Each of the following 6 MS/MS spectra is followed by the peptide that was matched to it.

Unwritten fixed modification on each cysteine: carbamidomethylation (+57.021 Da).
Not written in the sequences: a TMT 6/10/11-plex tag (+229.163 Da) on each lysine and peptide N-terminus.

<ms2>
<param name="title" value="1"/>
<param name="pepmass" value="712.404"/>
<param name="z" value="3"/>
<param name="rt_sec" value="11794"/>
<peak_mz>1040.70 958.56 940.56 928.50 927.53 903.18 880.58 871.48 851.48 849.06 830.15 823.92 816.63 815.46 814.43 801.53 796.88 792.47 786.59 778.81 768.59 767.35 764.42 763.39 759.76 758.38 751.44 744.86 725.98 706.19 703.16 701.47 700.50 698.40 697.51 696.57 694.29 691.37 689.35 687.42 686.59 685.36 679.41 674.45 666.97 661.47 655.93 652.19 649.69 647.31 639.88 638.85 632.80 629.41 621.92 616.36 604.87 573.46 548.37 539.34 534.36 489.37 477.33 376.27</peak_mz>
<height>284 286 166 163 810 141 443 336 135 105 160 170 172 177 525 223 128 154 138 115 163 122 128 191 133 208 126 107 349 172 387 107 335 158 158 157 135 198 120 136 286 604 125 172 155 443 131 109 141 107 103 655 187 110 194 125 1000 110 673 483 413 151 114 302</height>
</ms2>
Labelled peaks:
- 685.36: y7
- 814.43: y8 +E
- 927.53: y9 +I
- 632.80: y12^2+ +SHL
- 689.35: y13^2+ +I
- 903.18: y17^2+
- 629.41: b4
- 758.38: b5 +E
- 871.48: b6 +I
- 958.56: b7 +S
- 548.37: b8^2+ +H
- 604.87: b9^2+ +L
- 661.47: b10^2+ +I
- 725.98: b11^2+ +E
- 940.56: b7-H2O
- 815.46: y8 isotope
- 928.50: y9 isotope
Peptide call: TAVQEISHLIEPLASAAR (99%)

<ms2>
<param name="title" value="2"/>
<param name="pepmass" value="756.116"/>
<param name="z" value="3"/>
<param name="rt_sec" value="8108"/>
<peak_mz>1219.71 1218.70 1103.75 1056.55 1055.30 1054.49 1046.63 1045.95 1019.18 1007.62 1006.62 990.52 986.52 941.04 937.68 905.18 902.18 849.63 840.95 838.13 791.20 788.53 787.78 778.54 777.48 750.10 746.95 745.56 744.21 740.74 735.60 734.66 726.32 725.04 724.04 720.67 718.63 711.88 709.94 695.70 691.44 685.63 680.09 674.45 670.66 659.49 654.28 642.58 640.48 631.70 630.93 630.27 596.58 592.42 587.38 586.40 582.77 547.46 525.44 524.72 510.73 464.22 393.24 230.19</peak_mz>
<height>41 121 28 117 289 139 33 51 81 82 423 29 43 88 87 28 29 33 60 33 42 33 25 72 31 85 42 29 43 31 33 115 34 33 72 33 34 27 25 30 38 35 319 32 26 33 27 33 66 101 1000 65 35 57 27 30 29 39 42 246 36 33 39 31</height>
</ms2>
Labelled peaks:
- 586.40: y3 +KPL
- 685.63: y4 +V
- 1006.62: y7 +GTY
- 1218.70: y9 +PD
- 788.53: y10^2+ +K
- 838.13: y11^2+ +V
- 902.18: y12^2+ +Q
- 937.68: y13^2+ +A
- 393.24: b1 +Y
- 464.22: b2 +A
- 592.42: b3 +Q
- 691.44: b4 +V
- 524.72: b5^2+ +K
- 630.93: b7^2+ +PD
- 659.49: b8^2+ +G
- 709.94: b9^2+ +T
- 840.95: b11^2+ +YV
- 680.09: b12^3+ +K
- 750.10: prec-H2O^3+
- 1007.62: y7 isotope
- 1219.71: y9 isotope
Peptide call: YAQVKPDGTYVKPL (99%)

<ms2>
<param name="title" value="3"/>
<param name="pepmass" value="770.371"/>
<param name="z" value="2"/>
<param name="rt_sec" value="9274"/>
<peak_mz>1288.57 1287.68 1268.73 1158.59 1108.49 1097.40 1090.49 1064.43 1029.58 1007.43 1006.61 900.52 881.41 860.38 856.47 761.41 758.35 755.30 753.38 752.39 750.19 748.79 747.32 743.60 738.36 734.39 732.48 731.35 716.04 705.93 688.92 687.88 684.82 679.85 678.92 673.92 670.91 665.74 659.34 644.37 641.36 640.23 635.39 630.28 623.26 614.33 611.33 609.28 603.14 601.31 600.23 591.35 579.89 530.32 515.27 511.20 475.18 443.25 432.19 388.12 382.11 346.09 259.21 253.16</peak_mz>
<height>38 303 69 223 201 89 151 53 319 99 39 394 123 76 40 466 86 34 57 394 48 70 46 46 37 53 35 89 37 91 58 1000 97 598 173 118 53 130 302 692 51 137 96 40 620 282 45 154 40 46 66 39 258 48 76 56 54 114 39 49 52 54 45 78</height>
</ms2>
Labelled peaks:
- 253.16: y2 +SF
- 382.11: y3 +E
- 511.20: y4 +E
- 640.23: y5 +E
- 881.41: y7 +LQ
- 1097.40: y9 +SE
- 443.25: b3 +GGV
- 530.32: b4 +S
- 659.34: b5 +E
- 900.52: b7 +LQ
- 1029.58: b8 +E
- 1158.59: b9 +E
- 1287.68: b10 +E
- 623.26: y5-NH3
- 259.21: a1
- 761.41: prec-H2O^2+
- 1288.57: b10 isotope
Peptide call: GGVSELQEEESF (99%)

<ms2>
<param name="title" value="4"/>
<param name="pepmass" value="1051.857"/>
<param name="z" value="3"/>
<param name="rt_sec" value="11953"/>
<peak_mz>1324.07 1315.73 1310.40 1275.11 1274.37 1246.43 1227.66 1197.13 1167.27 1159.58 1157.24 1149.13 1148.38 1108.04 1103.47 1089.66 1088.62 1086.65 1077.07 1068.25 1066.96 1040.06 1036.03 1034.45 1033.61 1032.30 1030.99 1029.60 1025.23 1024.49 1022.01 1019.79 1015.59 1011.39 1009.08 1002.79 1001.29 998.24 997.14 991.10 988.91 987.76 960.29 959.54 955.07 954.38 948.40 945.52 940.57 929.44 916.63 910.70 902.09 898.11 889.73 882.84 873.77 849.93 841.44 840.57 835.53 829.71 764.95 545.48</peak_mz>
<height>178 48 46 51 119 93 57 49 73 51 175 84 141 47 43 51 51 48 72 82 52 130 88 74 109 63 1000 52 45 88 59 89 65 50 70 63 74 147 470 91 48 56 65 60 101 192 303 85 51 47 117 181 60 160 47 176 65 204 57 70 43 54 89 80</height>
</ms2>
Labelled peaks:
- 1088.62: y9
- 1159.58: y10 +A
- 1246.43: y11 +S
- 1227.66: y21^2+
- 929.44: b6
- 1089.66: b7 +C
- 1315.73: b9 +LL
- 764.95: b11^2+ +NV
- 898.11: b13^2+ +EH
- 1077.07: b17^2+
- 1157.24: b18^2+ +C
- 1274.37: b20^2+ +PH
- 849.93: b20^3+
- 1324.07: b21^2+ +V
- 882.84: b21^3+
- 916.63: b22^3+ +T
- 997.14: b24^3+ +LQ
- 945.52: b14-H2O^2+
- 1068.25: b17-H2O^2+
- 948.40: b23-H2O^3+
- 954.38: b14^2+ or b23^3+
Peptide call: DIQNTQCLLNVEHLSASCPHVTLQF (99%)

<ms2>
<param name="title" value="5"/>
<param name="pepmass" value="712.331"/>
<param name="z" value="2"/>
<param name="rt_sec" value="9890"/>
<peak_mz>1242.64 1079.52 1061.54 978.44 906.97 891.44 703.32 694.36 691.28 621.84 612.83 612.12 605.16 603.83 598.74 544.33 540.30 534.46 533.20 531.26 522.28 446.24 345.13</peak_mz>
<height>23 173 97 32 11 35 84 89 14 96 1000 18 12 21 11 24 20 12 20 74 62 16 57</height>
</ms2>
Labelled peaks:
- 345.13: y2 +YY
- 446.24: y3 +T
- 533.20: y4 +S
- 891.44: b6
- 978.44: b7 +S
- 1079.52: b8 +T
- 1242.64: b9 +Y
- 1061.54: b8-H2O
- 703.32: prec-H2O^2+
Peptide call: VGDFNESTYY (90%)

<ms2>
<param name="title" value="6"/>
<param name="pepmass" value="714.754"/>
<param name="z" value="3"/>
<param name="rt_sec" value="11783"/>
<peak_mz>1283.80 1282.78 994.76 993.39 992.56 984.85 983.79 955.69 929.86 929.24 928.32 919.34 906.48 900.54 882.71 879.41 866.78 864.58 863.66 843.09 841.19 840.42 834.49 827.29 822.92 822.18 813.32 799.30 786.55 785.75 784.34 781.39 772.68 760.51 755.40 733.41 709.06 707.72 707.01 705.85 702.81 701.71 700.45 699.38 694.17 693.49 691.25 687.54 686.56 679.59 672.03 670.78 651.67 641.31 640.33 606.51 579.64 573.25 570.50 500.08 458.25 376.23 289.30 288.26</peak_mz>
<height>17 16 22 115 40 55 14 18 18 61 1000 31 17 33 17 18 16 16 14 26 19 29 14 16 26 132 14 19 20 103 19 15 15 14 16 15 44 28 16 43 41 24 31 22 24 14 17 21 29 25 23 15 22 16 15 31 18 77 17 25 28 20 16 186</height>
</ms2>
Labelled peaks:
- 288.26: y2 +LR
- 500.08: y4 +PD
- 785.75: y12^2+
- 843.09: y13^2+ +D
- 458.25: b2 +ID
- 573.25: b3 +D
- 686.56: b4 +L
- 822.18: b11^2+
- 984.85: b14^2+ +PDL
- 840.42: y5-NH3
- 928.32: b13^2+ or y6
Peptide call: IDDLLTSINAKPDLR (99%)

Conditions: Source species: Rattus norvegicus. Conditions of this sample: strain: Han Wistar (RjHan:WI); time: 12 weeks on diet; diet: CDAA and CSAA animals mixed in one TMT plex. Peptides were produced with trypsin as the protease. Instrument: Orbitrap Fusion Lumos; fragmentation: CID. MS2 resolution: low (0.5 m/z tolerance).